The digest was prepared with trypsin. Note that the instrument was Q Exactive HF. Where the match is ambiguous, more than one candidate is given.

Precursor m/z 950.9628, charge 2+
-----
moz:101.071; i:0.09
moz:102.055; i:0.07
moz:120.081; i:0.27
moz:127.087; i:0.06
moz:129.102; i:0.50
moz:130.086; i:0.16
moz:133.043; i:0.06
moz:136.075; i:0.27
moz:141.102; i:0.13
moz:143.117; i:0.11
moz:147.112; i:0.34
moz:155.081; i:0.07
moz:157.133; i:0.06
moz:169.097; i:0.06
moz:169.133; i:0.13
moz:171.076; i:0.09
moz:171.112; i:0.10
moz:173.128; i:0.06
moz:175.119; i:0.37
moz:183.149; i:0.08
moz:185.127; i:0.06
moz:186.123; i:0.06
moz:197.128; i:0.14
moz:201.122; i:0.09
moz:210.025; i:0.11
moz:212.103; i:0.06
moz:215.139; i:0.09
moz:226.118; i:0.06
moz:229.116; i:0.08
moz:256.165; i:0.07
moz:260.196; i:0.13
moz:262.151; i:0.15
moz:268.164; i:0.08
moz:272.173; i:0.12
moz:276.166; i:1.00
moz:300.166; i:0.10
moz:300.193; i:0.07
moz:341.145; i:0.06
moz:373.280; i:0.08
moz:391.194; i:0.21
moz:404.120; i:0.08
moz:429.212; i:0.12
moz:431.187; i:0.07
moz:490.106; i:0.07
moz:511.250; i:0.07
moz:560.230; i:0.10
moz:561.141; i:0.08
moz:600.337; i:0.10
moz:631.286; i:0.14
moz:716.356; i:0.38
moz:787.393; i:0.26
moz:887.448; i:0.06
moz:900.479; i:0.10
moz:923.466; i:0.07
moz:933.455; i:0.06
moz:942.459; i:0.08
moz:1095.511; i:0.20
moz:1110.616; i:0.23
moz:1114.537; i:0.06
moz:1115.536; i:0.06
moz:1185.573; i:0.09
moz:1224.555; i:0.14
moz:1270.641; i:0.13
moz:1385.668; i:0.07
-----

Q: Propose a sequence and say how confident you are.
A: KVC[Carbamidomethyl]QDC[Carbamidomethyl]PLLAPLN[Deamidated]DTR (prob. 98%)

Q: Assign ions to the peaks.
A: [(101.07, "imm Q"), (133.04, "imm C(cam)"), (175.12, "y1+"), (276.17, "y2+"), (391.19, "y3+"), (404.12, "C[Carbamidomethyl]QD internal"), (631.29, "b5+"), (716.36, "y6+"), (787.39, "y7+"), (900.48, "y8+"), (942.46, "precursor-NH3++"), (1110.62, "y10+"), (1114.54, "b9+"), (1115.54, "b9+ isotope"), (1185.57, "b10+"), (1270.64, "y11+"), (1385.67, "y12+")]

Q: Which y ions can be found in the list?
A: y1, y2, y3, y6, y7, y8, y10, y11 and y12.

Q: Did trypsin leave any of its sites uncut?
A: Total missed: 1 (after K1).

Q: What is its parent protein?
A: Alpha-2-HS-glycoprotein (AHSG, P02765), residues 144 to 159.

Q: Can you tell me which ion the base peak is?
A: The peak at m/z 276.166 is assigned to y2+, which represents the last 2 residues (TR), charge 1+.